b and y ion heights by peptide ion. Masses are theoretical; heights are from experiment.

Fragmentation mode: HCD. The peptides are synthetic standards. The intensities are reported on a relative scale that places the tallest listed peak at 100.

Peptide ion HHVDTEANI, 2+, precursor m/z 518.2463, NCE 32
(132.1019 37) [y1+] (245.1139 4) [b4++] (246.1448 35) [y2+] (275.1251 91) [b2+] (295.6377 14) [b5++]
(317.1819 3) [y3+] (360.1590 50) [b6++] (374.1935 36) [b3+] (395.6776 27) [b7++] (452.6990 4) [b8++]
(489.2205 40) [b4+] (590.2681 24) [b5+] (719.3107 100) [b6+] (790.3478 93) [b7+] (904.3907 58) [b8+]

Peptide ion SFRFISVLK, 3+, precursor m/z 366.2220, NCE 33
(147.1128 97) [y1+] (196.1080 8) [b3++] (235.1077 6) [b2+] (260.1969 100) [y2+] (359.2653 8) [y3+]
(391.2088 96) [b3+] (431.7791 5) [y7++] (446.2973 34) [y4+] (505.3133 5) [y8++] (538.2772 38) [b4+]
(651.3613 15) [b5+] (738.3933 5) [b6+]

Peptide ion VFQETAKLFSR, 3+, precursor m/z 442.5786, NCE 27
(175.1190 2) [y1+] (247.1441 8) [b2+] (262.1510 3) [y2+] (325.7029 2) [y5++] (361.2214 1) [y6++]
(409.2194 9) [y3+] (411.7452 6) [y7++] (476.2665 15) [y8++] (522.3035 14) [y4+] (532.7924 6) [b9++]
(540.2958 50) [y9++] (613.8300 100) [y10++] (650.3984 6) [y5+] (721.4355 5) [y6+] (822.4832 10) [y7+]
(951.5258 10) [y8+]

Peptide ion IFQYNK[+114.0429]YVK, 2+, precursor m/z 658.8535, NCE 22
(147.1128 36) [y1+] (261.1598 45) [b2+] (389.2183 31) [b3+] (409.2445 11) [y3+] (528.7773 43) [y7++]
(602.3115 86) [y8++] (765.4254 28) [y5+] (928.4887 67) [y6+] (1056.5472 100) [y7+] (1170.5942 33) [b8+]
(1203.6157 16) [y8+]

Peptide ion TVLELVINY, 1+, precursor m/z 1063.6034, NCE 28
(201.1234 10) [b2+] (296.1241 12) [y2+] (314.2074 16) [b3+] (409.2082 7) [y3+] (443.2500 66) [b4+]
(508.2766 3) [y4+] (556.3341 100) [b5+] (621.3607 3) [y5+] (655.4025 93) [b6+] (768.4866 16) [b7+]
(882.5295 2) [b8+]

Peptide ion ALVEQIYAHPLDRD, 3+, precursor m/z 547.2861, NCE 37
(134.0448 10) [y1+] (185.1284 55) [b2+] (284.1969 7) [b3+] (290.1459 27) [y2+] (308.1585 3) [y5++]
(376.6879 14) [y6++] (405.1729 8) [y3+] (412.2065 4) [y7++] (493.7382 13) [y8++] (518.2569 5) [y4+]
(550.2802 10) [y9++] (614.3094 5) [y10++] (615.3097 100) [y5+] (678.8307 6) [y11++] (728.3650 5) [y12++]
(752.3686 37) [y6+] (823.4057 32) [y7+] (986.4690 49) [y8+] (1099.5531 15) [y9+] (1227.6117 3) [y10+]

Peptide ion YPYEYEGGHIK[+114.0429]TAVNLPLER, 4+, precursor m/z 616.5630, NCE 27
(175.1190 3) [y1+] (257.6528 25) [y4++] (261.1234 4) [b2+] (304.1616 2) [y2+] (314.1949 3) [y5++]
(417.2456 8) [y3+] (514.2984 100) [y4+] (548.7222 2) [b9++] (553.2293 3) [b4+] (612.9565 2) [b15+++]
(627.3824 8) [y5+] (650.6512 3) [b16+++] (741.4254 12) [y6+] (767.3939 1) [y19+++] (776.8570 1) [b12++]
(812.3755 5) [b13++] (861.9097 6) [b14++] (918.9312 10) [b15++] (975.4733 3) [b16++] (1096.4370 1) [b9+]

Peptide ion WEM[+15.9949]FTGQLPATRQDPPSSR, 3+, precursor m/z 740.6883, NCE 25
(175.1190 5) [y1+] (316.1292 18) [b2+] (463.1646 12) [b3+] (543.2885 100) [y5+] (557.7836 2) [y10++]
(606.3100 29) [y11++] (662.8521 13) [y12++] (711.2807 2) [b5+] (726.8813 7) [y13++] (755.3920 37) [y14++]
(805.9159 38) [y15++] (839.3881 11) [b14++] (879.4501 35) [y16++] (952.9678 38) [y17++] (1009.4448 3) [b8+]
(1017.4891 12) [y18++] (1023.4729 2) [b18++]

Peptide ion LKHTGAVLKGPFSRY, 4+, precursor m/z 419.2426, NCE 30
(127.0866 9) [b3+++] (182.0812 15) [y1+] (190.1263 2) [b3++] (240.6501 2) [b4++] (242.1863 19) [b2+]
(269.1608 3) [b5++] (286.6450 11) [y4++] (304.6794 5) [b6++] (323.1835 2) [y8+++] (335.1714 31) [y5++]
(338.1823 2) [y2+] (354.2136 4) [b7++] (363.6821 8) [y6++] (368.2292 2) [b11+++] (379.2452 6) [b3+]
(410.7556 1) [b8++] (425.2143 25) [y3+] (427.7296 27) [y7++] (478.2614 13) [y13+++] (484.2716 25) [y8++]
(520.9597 14) [y14+++] (533.8058 10) [y9++] (537.3143 12) [b5+] (569.3244 11) [y10++] (572.2827 100) [y4+]
(597.8351 15) [y11++] (608.3515 7) [b6+] (648.3589 12) [y12++] (669.3355 27) [y5+] (707.4199 13) [b7+]
(716.8884 6) [y13++] (726.3569 83) [y6+] (820.5040 3) [b8+] (854.4519 15) [y7+] (967.5359 3) [y8+]

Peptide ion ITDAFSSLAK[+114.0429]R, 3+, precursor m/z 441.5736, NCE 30
(175.1190 17) [y1+] (215.1390 16) [b2+] (244.6506 2) [y3++] (301.1927 6) [y4++] (330.1660 12) [b3+]
(344.7086 2) [y5++] (388.2247 4) [y6++] (401.2031 11) [b4+] (417.2568 27) [y2+] (461.7589 4) [y7++]
(488.2939 100) [y3+] (548.2715 6) [b5+] (601.3780 40) [y4+] (605.3148 3) [y10++] (688.4100 60) [y5+]
(775.4421 87) [y6+] (922.5105 26) [y7+] (993.5476 9) [y8+]